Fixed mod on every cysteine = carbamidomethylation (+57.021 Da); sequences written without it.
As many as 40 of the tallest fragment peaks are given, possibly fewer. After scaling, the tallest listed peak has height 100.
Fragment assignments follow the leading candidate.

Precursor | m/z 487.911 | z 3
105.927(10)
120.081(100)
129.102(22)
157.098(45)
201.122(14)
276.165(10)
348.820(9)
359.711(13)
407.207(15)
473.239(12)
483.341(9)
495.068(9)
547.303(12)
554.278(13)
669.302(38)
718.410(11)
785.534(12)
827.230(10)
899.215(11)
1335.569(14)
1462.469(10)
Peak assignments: 120.081 F immonium, 201.122 b2, 276.165 y2, 407.207 y3, 554.278 y4, 669.302 y5
Proposed peptide: VTFQAFVDFMTR
Estimated confidence: probable
Also possible: none
Molecular formula: C68H100N16O18S | Theoretical neutral mass: 1460.7122 Da | Intensity explained: 48% | Bonds covered: 5 of 11

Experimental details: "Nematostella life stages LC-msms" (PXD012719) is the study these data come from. Sample origin: Nematostella vectensis. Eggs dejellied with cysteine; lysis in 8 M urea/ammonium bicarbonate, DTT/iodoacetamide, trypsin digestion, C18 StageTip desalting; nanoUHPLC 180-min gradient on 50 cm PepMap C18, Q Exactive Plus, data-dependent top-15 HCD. Digestion: trypsin. The software merged each recognised isotope cluster into one peak at charge 1.